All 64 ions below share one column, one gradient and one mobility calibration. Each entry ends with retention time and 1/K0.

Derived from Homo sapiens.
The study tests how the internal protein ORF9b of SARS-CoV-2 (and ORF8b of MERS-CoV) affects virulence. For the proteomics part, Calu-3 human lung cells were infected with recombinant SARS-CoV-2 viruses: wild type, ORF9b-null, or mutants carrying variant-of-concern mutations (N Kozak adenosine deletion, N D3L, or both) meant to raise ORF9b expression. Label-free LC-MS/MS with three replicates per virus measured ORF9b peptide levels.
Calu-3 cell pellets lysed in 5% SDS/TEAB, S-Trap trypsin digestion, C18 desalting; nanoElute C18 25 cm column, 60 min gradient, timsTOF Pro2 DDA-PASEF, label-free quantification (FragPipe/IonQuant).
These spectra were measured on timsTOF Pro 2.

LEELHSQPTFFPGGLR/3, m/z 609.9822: 38.3 min, 1/K0 0.872
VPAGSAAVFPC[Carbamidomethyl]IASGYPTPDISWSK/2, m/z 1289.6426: 49.0 min, 1/K0 1.340
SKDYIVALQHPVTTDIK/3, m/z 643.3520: 31.6 min, 1/K0 0.930
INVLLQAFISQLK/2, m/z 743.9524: 53.9 min, 1/K0 1.062
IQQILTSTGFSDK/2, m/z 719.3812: 33.6 min, 1/K0 1.006
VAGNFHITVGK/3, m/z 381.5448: 22.9 min, 1/K0 0.750
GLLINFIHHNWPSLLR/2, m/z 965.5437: 47.3 min, 1/K0 1.242
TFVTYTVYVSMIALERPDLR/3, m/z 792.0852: 52.4 min, 1/K0 1.052
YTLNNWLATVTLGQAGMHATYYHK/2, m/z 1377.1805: 46.0 min, 1/K0 1.385
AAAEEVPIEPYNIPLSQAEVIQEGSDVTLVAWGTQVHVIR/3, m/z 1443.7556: 53.8 min, 1/K0 1.452
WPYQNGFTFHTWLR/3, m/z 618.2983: 45.0 min, 1/K0 0.891
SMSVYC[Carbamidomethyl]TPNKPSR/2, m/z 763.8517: 16.6 min, 1/K0 1.011
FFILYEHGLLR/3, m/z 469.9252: 43.3 min, 1/K0 0.819
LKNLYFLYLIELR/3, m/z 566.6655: 51.1 min, 1/K0 0.843
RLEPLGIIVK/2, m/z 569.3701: 34.6 min, 1/K0 0.944
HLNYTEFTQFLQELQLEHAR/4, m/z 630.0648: 48.6 min, 1/K0 0.898
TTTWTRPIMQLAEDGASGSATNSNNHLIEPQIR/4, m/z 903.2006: 41.9 min, 1/K0 1.103
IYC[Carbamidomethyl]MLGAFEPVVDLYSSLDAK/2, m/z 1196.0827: 56.5 min, 1/K0 1.319
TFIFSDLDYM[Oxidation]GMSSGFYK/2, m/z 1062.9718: 50.2 min, 1/K0 1.236
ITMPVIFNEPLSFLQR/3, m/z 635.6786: 54.8 min, 1/K0 0.897
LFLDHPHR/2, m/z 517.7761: 15.2 min, 1/K0 0.865
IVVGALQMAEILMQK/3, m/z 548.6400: 52.8 min, 1/K0 0.844
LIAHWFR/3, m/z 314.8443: 27.9 min, 1/K0 0.717
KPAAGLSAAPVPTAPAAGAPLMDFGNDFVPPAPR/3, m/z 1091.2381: 48.3 min, 1/K0 1.126
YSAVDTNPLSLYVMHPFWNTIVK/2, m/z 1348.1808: 53.1 min, 1/K0 1.367
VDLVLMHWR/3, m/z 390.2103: 40.4 min, 1/K0 0.747
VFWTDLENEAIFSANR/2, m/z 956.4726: 50.2 min, 1/K0 1.164
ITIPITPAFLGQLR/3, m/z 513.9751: 51.6 min, 1/K0 0.873
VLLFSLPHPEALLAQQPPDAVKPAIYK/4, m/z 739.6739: 48.5 min, 1/K0 1.054
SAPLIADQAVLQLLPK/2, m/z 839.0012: 51.4 min, 1/K0 1.199
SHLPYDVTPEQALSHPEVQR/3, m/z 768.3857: 32.5 min, 1/K0 1.024
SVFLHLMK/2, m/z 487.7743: 30.3 min, 1/K0 0.856
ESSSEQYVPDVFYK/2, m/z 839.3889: 39.1 min, 1/K0 1.072
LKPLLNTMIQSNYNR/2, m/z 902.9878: 34.9 min, 1/K0 1.147
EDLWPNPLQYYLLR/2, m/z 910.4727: 54.5 min, 1/K0 1.140
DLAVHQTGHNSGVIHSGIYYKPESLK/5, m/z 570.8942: 26.3 min, 1/K0 0.884
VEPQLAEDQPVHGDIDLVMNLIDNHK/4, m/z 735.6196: 49.1 min, 1/K0 0.992
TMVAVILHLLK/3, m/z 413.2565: 49.5 min, 1/K0 0.780
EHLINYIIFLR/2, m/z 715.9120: 46.1 min, 1/K0 1.030
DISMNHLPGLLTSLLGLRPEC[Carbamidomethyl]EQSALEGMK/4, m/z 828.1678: 54.5 min, 1/K0 1.051
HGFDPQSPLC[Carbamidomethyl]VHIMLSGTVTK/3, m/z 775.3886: 40.3 min, 1/K0 0.979
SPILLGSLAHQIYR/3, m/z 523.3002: 40.7 min, 1/K0 0.846
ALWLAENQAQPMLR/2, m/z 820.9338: 41.7 min, 1/K0 1.085
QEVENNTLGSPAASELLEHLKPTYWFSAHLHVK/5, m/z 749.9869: 47.3 min, 1/K0 1.016
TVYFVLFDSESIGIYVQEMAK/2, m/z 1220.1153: 56.9 min, 1/K0 1.311
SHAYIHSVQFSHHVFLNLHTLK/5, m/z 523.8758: 30.9 min, 1/K0 0.843
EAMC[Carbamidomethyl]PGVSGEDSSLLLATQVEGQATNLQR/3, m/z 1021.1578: 45.7 min, 1/K0 1.208
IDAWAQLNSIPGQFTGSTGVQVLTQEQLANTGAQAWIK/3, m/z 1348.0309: 53.9 min, 1/K0 1.422
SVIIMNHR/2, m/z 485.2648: 14.3 min, 1/K0 0.817
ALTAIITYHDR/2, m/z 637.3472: 28.3 min, 1/K0 0.974
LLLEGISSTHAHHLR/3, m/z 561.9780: 22.1 min, 1/K0 0.872
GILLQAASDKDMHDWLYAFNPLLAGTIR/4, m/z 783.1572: 54.2 min, 1/K0 1.010
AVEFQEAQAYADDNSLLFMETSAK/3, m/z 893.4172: 47.6 min, 1/K0 1.087
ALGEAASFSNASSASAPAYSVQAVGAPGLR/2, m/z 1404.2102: 41.5 min, 1/K0 1.390
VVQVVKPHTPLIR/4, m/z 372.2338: 23.6 min, 1/K0 0.768
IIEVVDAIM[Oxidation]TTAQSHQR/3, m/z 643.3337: 36.9 min, 1/K0 0.926
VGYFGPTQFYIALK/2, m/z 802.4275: 48.5 min, 1/K0 1.089
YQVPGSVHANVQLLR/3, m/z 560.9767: 33.7 min, 1/K0 0.860
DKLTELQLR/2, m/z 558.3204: 26.5 min, 1/K0 0.892
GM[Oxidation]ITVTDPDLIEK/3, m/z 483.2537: 38.7 min, 1/K0 0.797
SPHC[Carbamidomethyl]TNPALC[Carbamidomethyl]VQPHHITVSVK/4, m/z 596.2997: 23.8 min, 1/K0 0.898
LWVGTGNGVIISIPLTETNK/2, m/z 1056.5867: 50.3 min, 1/K0 1.233
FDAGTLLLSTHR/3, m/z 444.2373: 37.1 min, 1/K0 0.790
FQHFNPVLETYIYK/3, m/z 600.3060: 40.3 min, 1/K0 0.880